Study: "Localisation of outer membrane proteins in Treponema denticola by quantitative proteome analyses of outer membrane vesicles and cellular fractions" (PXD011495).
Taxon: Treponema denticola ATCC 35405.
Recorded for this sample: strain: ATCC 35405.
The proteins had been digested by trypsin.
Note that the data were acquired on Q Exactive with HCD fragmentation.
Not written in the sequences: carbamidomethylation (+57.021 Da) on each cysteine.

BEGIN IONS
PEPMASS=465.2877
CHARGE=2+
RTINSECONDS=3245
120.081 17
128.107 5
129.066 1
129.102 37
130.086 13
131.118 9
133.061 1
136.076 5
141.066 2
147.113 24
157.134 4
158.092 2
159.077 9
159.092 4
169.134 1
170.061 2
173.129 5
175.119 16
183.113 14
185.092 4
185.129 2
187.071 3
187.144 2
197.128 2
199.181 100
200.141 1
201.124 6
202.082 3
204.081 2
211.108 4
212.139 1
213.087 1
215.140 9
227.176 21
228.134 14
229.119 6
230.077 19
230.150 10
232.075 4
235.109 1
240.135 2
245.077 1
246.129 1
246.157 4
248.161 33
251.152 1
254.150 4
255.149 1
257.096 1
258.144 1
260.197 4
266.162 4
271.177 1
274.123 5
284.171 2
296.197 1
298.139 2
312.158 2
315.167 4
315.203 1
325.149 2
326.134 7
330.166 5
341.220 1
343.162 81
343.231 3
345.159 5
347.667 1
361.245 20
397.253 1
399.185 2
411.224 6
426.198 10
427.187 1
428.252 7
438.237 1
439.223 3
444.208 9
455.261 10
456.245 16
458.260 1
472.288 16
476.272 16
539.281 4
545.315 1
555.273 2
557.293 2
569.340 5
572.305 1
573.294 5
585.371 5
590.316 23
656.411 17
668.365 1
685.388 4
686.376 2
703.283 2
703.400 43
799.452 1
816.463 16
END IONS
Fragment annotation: 147.113 -> y1 +K; 248.161 -> y2 +T; 361.245 -> y3 +L; 476.272 -> y4 +D; 590.316 -> y5 +N; 703.400 -> y6 +I; 227.176 -> b2 +II; 129.102 -> y1-H2O; 130.086 -> y1-NH3; 230.150 -> y2-H2O; 343.231 -> y3-H2O; 458.260 -> y4-H2O; 572.305 -> y5-H2O; 573.294 -> y5-NH3; 685.388 -> y6-H2O; 686.376 -> y6-NH3; 799.452 -> y7-NH3; 199.181 -> a2; 312.158 -> DLT-H2O internal; 330.166 -> DLT internal; 341.220 -> IIN internal; 343.162 -> IND internal; 444.208 -> NDLT internal; 456.245 -> IIND internal
Interpretation: IIINDLTK
Conf.: firm, 99%
Mods: none; Theoretical neutral mass: 928.5593 Da; Bonds covered: 6 of 7; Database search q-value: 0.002; Stretches of unproven order: none